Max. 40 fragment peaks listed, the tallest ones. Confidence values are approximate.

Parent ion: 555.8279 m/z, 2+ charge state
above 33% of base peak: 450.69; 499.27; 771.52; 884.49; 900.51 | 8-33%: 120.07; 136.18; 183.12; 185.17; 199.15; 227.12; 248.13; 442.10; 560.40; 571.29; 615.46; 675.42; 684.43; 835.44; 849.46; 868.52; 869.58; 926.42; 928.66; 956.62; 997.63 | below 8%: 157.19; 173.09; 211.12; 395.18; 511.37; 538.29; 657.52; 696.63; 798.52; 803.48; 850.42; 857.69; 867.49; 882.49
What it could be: {"LLISLSQGNR(+10.01)": "99%"}
PTMs: a heavy SILAC label on R10
Elemental formula: C41[13C]6H85N11[15N]4O15
Intensity explained: 45%
Backbone bonds with an ion: 6 of 9
Identified fragments: 185.17: y_1, 199.15: a_2, 227.12: b_2, 499.27: y_9^2, 571.29: y_5, 684.43: y_6, 771.52: y_7, 867.49: y_8-NH3, 884.49: y_8, 926.42: b_9, 997.63: y_9

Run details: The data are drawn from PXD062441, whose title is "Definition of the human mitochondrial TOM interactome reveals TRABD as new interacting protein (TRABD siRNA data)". The sample was obtained from Homo sapiens. The sample: strain: HEK293 Flp-In T-REx; material: whole cell lysate; medium: SILAC DMEM high glucose with 10% dialyzed FBS; time: 72 h after siRNA transfection; silac mix: TRABD siRNA versus non-targeting siRNA. Proteolysis: trypsin. Data were collected with HCD fragmentation on Orbitrap Ascend. Fragment tolerance: 0.5 m/z.